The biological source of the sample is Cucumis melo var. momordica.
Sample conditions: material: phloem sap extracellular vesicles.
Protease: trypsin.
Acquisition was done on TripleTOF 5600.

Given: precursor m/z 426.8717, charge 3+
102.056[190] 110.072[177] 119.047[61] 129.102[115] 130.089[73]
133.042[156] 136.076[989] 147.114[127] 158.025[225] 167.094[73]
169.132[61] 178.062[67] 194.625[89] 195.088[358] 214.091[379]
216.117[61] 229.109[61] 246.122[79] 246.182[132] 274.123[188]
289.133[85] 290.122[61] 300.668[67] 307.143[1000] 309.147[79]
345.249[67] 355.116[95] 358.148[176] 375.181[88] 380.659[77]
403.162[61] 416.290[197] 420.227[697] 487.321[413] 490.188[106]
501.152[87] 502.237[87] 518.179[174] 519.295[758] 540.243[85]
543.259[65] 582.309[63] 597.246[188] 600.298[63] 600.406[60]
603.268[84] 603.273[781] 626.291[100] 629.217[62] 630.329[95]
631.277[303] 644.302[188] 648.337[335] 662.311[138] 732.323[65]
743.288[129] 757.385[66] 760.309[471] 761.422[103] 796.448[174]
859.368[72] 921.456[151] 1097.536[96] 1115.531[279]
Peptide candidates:
- YGHC(cam)LEVIC(cam)K [0.99]
PTMs: carbamidomethylation on C4 and carbamidomethylation on C9
Calculated mass: 1277.5897 Da
Mass error: +2.8 ppm
Explained intensity: 63%
Bond coverage: 8 of 9
Source protein: Protein PHLOEM PROTEIN 2-LIKE A1-like (E5676_scaffold13G002890, A0A5D3C6S9)
Residues: 18-27
Species: Cucumis melo
Neutral mass: 1277.593 Da
Ions assigned: 147.114 [y1] | 307.143 [y2] | 420.227 [y3] | 519.295 [y4] | 648.337 [y5] | 761.422 [y6] | 921.456 [y7] | 1115.531 [y9] | 358.148 [b3] | 518.179 [b4] | 631.277 [b5] | 760.309 [b6] | 380.659 [b6^2] | 859.368 [b7] | 129.102 [y1-H2O] | 130.089 [y1-NH3] | 289.133 [y2-H2O] | 290.122 [y2-NH3] | 630.329 [y5-H2O] | 1097.536 [y9-H2O] | 490.188 [a4] | 603.268 [a5] | 167.094 [internal GH-CO] | 195.088 [internal GH] | 274.123 [internal C(cam)L] | 355.116 [internal GHC(cam)] | 403.162 [internal C(cam)LE] | 102.056 [E immonium] | 110.072 [H immonium] | 133.042 [C(cam) immonium] | 136.076 [Y immonium]